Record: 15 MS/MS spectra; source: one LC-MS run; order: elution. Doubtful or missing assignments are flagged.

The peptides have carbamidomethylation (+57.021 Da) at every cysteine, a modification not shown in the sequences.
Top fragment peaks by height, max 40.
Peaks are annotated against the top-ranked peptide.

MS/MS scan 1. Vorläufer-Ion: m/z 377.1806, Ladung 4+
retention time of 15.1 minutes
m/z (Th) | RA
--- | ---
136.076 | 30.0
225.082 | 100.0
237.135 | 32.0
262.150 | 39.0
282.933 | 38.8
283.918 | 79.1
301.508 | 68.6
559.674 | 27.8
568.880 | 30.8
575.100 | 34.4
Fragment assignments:
262.150 y2+ +SR
237.135 b2+ +VH
136.076 imm. Y
Matches:
* VHSQEGKEYDASR, probability 0.60

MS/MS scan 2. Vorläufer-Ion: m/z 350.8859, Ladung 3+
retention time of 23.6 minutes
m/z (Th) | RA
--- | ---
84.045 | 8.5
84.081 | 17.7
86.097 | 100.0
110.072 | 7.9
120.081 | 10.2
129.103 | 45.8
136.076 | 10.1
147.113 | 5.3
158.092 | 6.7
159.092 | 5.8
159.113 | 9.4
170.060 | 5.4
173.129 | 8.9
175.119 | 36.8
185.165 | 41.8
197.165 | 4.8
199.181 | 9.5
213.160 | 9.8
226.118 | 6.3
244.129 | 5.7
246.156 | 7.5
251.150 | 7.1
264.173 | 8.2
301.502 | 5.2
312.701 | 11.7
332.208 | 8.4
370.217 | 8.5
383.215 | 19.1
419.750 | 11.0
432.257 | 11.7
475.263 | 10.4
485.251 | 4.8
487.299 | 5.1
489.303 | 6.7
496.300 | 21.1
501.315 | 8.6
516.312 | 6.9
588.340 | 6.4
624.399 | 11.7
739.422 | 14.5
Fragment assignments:
175.119 y1+ +R
246.156 y2+ +A
383.215 y3+ +H
496.300 y4+ +L
624.399 y5+ +K
312.701 y5++
739.422 y6+ +D
370.217 y6++
419.750 y7++ +V
213.160 b2+ +VL
158.092 y1-NH3+
185.165 a2+
244.129 internal DK
251.150 internal LH
84.081 imm. K-NH3
86.097 imm. L/I
110.072 imm. H
Matches:
* VLVDKLHAR, probability 0.99

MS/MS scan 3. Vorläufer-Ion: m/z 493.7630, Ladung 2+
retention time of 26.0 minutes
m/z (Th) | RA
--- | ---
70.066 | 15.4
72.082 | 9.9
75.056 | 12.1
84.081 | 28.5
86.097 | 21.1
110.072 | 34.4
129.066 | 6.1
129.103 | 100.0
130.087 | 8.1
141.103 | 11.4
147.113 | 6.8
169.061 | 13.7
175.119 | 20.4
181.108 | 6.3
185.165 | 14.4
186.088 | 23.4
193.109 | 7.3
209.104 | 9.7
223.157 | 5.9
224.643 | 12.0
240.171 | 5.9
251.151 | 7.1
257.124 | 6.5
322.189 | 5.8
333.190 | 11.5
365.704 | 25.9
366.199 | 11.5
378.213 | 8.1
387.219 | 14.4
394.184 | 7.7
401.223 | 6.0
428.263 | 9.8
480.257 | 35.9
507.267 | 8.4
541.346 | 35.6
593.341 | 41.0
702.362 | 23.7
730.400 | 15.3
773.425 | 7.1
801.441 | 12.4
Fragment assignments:
175.119 y1+ +R
333.190 y3+ +GT
480.257 y4+ +F
593.341 y5+ +L
730.400 y6+ +H
365.704 y6++
801.441 y7+ +A
401.223 y7++
186.088 b2+ +GQ
257.124 b3+ +A
394.184 b4+ +H
507.267 b5+ +L
169.061 b2-NH3+
181.108 internal AH-CO
209.104 internal AH
223.157 internal HL-CO
251.151 internal HL
322.189 internal AHL
86.097 imm. L/I
110.072 imm. H
Matches:
* GQAHLFGTR, probability 0.99

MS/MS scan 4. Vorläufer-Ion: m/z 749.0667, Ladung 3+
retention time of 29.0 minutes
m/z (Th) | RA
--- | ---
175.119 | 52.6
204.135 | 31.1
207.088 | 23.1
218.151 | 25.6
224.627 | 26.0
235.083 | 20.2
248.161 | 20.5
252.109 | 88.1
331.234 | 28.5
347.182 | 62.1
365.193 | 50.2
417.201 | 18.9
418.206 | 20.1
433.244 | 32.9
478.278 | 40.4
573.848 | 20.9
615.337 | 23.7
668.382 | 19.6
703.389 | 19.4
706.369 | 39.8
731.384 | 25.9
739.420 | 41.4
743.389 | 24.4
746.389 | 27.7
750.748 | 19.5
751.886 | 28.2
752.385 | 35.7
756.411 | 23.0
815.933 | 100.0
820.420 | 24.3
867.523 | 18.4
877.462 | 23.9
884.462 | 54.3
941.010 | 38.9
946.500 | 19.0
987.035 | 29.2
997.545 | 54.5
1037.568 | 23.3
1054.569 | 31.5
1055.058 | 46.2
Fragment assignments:
815.933 y13++
884.462 y14++ +H
941.010 y15++ +L
997.545 y16++ +L
1054.569 y17++ +N
252.109 b2+ +HN
365.193 b3+ +L
478.278 b4+ +L
615.337 b5+ +H
235.083 b2-NH3+
347.182 b3-H2O+
743.389 prec-NH3+++
Matches:
* HNLLHPEEEQRVPYVTRK, probability 0.90

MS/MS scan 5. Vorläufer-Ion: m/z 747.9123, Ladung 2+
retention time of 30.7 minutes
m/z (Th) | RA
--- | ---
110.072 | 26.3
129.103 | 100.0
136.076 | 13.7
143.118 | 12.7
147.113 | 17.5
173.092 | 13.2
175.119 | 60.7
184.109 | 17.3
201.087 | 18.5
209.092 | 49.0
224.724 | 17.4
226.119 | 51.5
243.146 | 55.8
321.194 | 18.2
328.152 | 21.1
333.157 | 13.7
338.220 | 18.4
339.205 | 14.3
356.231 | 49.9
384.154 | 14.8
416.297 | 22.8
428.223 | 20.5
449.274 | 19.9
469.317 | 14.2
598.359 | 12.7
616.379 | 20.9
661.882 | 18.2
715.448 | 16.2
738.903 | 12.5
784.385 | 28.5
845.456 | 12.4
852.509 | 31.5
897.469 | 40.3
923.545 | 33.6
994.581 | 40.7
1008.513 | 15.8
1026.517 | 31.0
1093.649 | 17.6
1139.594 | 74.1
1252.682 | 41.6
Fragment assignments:
147.113 y1+ +K
449.274 y4+ +SSK
784.385 y7+ +GYD
897.469 y8+ +I
1026.517 y9+ +E
1139.594 y10+ +L
1252.682 y11+ +I
243.146 b2+ +NK
356.231 b3+ +I
469.317 b4+ +L
598.359 b5+ +E
129.103 y1-H2O+
1008.513 y9-H2O+
226.119 b2-NH3+
338.220 b3-H2O+
339.205 b3-NH3+
738.903 prec-H2O++
136.076 imm. Y
Matches:
* NKILEIGYDSSKK, probability 0.99

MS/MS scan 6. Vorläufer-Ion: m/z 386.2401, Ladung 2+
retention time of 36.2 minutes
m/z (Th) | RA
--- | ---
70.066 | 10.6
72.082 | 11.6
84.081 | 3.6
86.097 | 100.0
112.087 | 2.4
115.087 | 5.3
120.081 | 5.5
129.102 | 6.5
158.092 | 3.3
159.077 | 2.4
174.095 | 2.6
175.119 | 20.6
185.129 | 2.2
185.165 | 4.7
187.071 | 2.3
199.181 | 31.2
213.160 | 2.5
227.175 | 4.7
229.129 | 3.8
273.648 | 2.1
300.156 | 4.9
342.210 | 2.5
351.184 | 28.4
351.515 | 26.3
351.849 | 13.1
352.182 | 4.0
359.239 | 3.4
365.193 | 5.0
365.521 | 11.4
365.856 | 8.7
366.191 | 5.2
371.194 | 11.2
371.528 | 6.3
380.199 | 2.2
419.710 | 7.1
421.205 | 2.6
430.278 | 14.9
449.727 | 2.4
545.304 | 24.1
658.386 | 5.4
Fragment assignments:
175.119 y1+ +R
359.239 y3+ +LA
430.278 y4+ +A
545.304 y5+ +D
658.386 y6+ +L
227.175 b2+ +LL
158.092 y1-NH3+
229.129 y2-NH3+
342.210 y3-NH3+
199.181 a2+
159.077 internal DA-CO
185.129 internal AL
187.071 internal DA
300.156 internal LDA
371.194 internal DALA
86.097 imm. L/I
112.087 imm. R-NH3
Matches:
* LLDALAR, probability 0.98

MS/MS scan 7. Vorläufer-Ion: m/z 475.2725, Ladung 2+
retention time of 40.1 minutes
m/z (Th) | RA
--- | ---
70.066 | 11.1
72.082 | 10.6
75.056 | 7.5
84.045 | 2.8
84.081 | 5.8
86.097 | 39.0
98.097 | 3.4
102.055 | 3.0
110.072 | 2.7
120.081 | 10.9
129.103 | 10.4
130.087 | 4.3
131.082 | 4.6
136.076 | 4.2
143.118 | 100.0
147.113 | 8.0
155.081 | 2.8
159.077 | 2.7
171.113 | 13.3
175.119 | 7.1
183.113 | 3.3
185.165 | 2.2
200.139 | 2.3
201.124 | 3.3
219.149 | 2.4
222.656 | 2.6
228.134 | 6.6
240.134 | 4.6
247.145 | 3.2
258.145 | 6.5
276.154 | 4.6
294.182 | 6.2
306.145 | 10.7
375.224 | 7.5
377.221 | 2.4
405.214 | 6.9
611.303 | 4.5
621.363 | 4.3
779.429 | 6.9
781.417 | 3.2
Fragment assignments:
147.113 y1+ +K
276.154 y2+ +E
375.224 y3+ +V
621.363 y5+ +FV
779.429 y7+ +SA
171.113 b2+ +GI
258.145 b3+ +S
129.103 y1-H2O+
130.087 y1-NH3+
240.134 b3-H2O+
143.118 a2+
131.082 internal SA-CO
159.077 internal SA
183.113 internal IS-H2O
201.124 internal IS
219.149 internal FV-CO
247.145 internal FV
306.145 internal SAF
405.214 internal SAFV
72.082 imm. V
84.045 imm. E-H2O
84.081 imm. K-NH3
86.097 imm. L/I
102.055 imm. E
120.081 imm. F
Matches:
* GISAFVVEK, probability 0.99

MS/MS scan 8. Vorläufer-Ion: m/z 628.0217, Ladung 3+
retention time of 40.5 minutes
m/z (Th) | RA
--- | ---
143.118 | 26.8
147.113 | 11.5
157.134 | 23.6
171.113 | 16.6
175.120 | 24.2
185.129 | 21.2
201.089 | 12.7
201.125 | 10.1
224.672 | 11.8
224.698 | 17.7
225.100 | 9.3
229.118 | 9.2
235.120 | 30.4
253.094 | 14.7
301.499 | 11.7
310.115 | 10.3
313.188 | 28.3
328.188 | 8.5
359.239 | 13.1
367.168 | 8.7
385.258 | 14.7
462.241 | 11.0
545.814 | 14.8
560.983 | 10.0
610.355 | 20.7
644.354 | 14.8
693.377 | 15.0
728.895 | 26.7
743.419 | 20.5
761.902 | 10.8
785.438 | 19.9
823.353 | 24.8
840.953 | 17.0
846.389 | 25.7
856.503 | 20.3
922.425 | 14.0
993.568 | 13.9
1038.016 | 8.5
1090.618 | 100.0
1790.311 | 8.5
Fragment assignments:
175.120 y1+ +R
385.258 y3+ +PI
644.354 y5+ +CV
743.419 y6+ +V
856.503 y7+ +L
993.568 y8+ +H
1090.618 y9+ +P
545.814 y9++
693.377 y12++ +ASH
728.895 y13++ +A
785.438 y14++ +L
185.129 b2+ +IA
313.188 b3+ +Q
840.953 y15-NH3++
157.134 a2+
225.100 internal SH
235.120 internal HP
Matches:
* IAQLAASHPHLVCVPIR, probability 0.99

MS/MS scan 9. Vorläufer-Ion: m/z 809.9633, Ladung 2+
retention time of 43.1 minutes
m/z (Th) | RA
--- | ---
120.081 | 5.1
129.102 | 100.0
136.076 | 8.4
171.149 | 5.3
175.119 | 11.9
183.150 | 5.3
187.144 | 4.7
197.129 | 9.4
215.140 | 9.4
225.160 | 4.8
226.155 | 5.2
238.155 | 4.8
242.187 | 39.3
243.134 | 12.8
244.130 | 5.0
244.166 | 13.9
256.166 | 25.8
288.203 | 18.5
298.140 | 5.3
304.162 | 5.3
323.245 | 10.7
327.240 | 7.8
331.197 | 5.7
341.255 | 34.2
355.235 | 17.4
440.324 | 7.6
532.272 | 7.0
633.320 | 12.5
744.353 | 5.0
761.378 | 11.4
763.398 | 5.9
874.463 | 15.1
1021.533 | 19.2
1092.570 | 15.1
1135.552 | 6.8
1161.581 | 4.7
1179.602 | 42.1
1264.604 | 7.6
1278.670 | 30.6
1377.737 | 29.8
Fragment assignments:
244.166 y2+ +PK
331.197 y3+ +S
532.272 y5+ +SN
633.320 y6+ +T
761.378 y7+ +Q
874.463 y8+ +L
1021.533 y9+ +F
1092.570 y10+ +A
1179.602 y11+ +S
1278.670 y12+ +V
1377.737 y13+ +V
242.187 b2+ +LK
341.255 b3+ +V
440.324 b4+ +V
129.102 y1-H2O+
226.155 y2-H2O+
744.353 y7-NH3+
1161.581 y11-H2O+
225.160 b2-NH3+
323.245 b3-H2O+
327.240 internal KVV
120.081 imm. F
Matches:
* LKVVSAFLQTSNSPK, probability 0.99

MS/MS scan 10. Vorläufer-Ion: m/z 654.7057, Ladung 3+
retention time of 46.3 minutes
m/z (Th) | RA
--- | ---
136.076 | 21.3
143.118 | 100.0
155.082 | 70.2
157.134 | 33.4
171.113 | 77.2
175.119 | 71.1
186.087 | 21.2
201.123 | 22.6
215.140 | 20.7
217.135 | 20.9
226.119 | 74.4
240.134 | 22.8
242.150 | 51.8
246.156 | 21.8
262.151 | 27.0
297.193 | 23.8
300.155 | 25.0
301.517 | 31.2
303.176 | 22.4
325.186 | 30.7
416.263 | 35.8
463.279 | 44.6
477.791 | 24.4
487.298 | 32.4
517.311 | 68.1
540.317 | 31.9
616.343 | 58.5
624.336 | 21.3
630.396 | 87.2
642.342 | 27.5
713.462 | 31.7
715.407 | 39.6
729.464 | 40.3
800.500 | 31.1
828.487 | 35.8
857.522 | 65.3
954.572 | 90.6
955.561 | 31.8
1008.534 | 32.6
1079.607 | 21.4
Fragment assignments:
175.119 y1+ +R
303.176 y3+ +AG
416.263 y4+ +L
517.311 y5+ +T
630.396 y6+ +L
729.464 y7+ +V
800.500 y8+ +A
857.522 y9+ +G
954.572 y10+ +P
477.791 y10++
642.342 b6+
1008.534 b10+
624.336 b6-H2O+
226.119 internal PGA
242.150 internal LAG
325.186 internal PGAV
Matches:
* AALEKEPPATPGAVLTLAGR, probability 0.99

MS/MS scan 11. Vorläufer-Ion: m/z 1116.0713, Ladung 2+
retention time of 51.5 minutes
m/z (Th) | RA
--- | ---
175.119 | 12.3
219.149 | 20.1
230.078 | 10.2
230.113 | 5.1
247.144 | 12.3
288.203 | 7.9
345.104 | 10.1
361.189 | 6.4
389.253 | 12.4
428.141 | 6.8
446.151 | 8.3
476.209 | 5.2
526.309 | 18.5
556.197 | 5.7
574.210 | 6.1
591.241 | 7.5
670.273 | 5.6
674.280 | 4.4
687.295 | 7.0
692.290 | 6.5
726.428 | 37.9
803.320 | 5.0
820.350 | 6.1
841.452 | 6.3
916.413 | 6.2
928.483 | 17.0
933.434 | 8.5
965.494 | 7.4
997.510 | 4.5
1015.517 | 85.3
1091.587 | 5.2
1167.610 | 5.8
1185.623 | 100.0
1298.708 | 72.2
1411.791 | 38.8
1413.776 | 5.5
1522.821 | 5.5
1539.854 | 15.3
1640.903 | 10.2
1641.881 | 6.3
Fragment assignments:
175.119 y1+ +R
288.203 y2+ +L
389.253 y3+ +T
526.309 y4+ +H
726.428 y6+ +SI
841.452 y7+ +D
928.483 y8+ +S
1015.517 y9+ +S
1185.623 y11+ +AV
1298.708 y12+ +L
1411.791 y13+ +L
1539.854 y14+ +Q
1640.903 y15+ +T
247.144 b2+ +FV
361.189 b3+ +N
476.209 b4+ +D
591.241 b5+ +D
692.290 b6+ +T
820.350 b7+ +Q
933.434 b8+ +L
997.510 y9-H2O+
1167.610 y11-H2O+
1522.821 y14-NH3+
574.210 b5-NH3+
674.280 b6-H2O+
803.320 b7-NH3+
916.413 b8-NH3+
219.149 a2+
230.078 internal ND
230.113 internal TQ
345.104 internal NDD
446.151 internal NDDT
Matches:
* FVNDDTQLLAVSSDSIHTLR, probability 0.99

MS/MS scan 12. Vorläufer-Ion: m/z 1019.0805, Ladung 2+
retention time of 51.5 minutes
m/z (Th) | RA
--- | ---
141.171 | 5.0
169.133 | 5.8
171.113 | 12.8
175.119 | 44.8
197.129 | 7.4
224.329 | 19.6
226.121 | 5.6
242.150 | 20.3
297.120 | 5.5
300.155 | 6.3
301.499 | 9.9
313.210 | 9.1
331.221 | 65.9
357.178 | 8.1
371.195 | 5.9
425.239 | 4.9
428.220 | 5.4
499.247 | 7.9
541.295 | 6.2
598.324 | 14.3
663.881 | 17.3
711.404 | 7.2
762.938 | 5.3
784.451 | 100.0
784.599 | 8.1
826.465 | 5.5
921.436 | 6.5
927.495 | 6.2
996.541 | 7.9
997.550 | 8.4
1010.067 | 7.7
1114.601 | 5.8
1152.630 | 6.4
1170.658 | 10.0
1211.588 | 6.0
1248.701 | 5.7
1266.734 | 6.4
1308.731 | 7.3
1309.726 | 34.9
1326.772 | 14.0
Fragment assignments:
175.119 y1+ +R
331.221 y2+ +R
663.881 y12++
784.451 y15++ +AGL
171.113 b2+ +VA
242.150 b3+ +A
541.295 b6+ +LDA
598.324 b7+ +G
711.404 b8+ +L
313.210 y2-H2O+
927.495 y8-NH3+
1308.731 y12-H2O+
1309.726 y12-NH3+
1010.067 prec-H2O++
169.133 internal PV-CO
197.129 internal PV
300.155 internal ALD
357.178 internal QID
371.195 internal AALD
Matches:
* VAALDAGLPVSVTGVQIDRR, probability 0.90

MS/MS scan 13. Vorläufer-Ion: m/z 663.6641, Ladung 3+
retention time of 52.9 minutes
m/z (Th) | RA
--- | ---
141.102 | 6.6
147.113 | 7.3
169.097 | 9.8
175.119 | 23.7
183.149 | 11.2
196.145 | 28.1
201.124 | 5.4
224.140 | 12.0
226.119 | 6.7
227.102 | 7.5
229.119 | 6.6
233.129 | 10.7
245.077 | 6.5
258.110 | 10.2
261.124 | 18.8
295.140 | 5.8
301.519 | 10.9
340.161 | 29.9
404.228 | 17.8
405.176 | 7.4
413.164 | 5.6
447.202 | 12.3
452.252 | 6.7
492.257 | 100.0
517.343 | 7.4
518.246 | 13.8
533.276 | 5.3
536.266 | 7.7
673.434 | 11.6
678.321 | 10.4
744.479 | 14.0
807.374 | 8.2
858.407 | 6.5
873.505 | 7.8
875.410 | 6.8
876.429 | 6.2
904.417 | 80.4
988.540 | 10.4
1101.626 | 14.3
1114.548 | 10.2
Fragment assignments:
175.119 y1+ +R
492.257 y4+ +PYG
678.321 y6+ +AD
807.374 y7+ +E
904.417 y8+ +P
1114.548 y10+ +PL
536.266 b5+
875.410 b9+
295.140 y5-H2O++
258.110 b3-H2O+
405.176 b4-H2O+
858.407 b9-NH3+
141.102 internal PA-CO
169.097 internal PA
226.119 internal PAG
227.102 internal PE
233.129 internal PY-CO
261.124 internal PY
340.161 internal PAGN
413.164 internal PEAD
Matches:
* TSSFLPAGNPLPEADPYGR, probability 0.90

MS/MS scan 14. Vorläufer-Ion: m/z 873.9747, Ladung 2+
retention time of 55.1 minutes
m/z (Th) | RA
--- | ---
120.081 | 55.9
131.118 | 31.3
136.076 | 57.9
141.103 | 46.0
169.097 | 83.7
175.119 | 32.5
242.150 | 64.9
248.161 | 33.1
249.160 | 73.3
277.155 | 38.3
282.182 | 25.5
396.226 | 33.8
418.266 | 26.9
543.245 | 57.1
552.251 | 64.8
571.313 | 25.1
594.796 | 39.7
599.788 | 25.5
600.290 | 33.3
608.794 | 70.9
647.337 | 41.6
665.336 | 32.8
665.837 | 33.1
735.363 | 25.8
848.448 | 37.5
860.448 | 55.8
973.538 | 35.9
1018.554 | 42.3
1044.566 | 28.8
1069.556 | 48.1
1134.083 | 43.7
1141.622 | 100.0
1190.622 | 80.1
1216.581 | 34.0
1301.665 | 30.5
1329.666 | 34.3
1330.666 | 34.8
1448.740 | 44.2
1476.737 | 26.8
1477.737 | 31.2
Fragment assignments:
175.119 y1+ +R
735.363 y7+
848.448 y8+ +I
1018.554 y10+ +GI
120.081 imm. F
Matches:
* IIGPNSFGIISTSDAVR, probability 0.90

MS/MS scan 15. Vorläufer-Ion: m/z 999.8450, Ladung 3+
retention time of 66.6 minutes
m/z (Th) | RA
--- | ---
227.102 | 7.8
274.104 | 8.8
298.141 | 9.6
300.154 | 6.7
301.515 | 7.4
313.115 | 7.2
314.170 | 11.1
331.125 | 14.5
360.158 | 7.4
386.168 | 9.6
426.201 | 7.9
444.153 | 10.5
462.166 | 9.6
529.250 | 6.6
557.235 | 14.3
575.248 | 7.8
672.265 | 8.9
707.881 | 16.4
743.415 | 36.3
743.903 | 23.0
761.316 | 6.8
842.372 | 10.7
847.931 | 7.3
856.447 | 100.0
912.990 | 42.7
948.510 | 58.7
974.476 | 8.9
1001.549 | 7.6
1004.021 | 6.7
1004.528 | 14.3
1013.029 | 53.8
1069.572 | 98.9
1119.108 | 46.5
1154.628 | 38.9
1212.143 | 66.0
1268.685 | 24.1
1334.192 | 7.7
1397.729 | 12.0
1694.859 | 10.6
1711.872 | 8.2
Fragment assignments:
707.881 y14++
1711.872 y17+ +PEA
856.447 y17++
912.990 y18++ +L
948.510 y19++ +A
1013.029 y20++ +E
1069.572 y21++ +L
1119.108 y22++ +V
1154.628 y23++ +A
1212.143 y24++ +D
1268.685 y25++ +L
1334.192 y26++ +M
331.125 b4+
462.166 b5+ +M
575.248 b6+ +L
761.316 b8+ +DA
1397.729 y14-NH3+
1694.859 y17-NH3+
847.931 y17-NH3++
1004.021 y20-H2O++
1004.528 y20-NH3++
313.115 b4-H2O+
444.153 b5-H2O+
557.235 b6-H2O+
672.265 b7-H2O+
842.372 b9-H2O+
227.102 internal PE
274.104 internal TGD
298.141 internal PEA
300.154 internal LDA
314.170 internal LEA
360.158 internal DML
Matches:
* GTGDMLDAVLEALPEAPAQTFGTAVGGPRR, probability 0.90

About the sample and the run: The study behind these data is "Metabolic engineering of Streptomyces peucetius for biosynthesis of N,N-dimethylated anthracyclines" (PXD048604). Biological source: Streptomyces peucetius subsp. caesius. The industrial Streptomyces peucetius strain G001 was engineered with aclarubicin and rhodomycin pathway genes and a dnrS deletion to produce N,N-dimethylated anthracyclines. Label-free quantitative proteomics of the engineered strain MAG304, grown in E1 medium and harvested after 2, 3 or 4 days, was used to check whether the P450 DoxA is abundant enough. Protein digestion was performed with trypsin. Fragmentation was carried out by HCD, with Q Exactive HF as the instrument.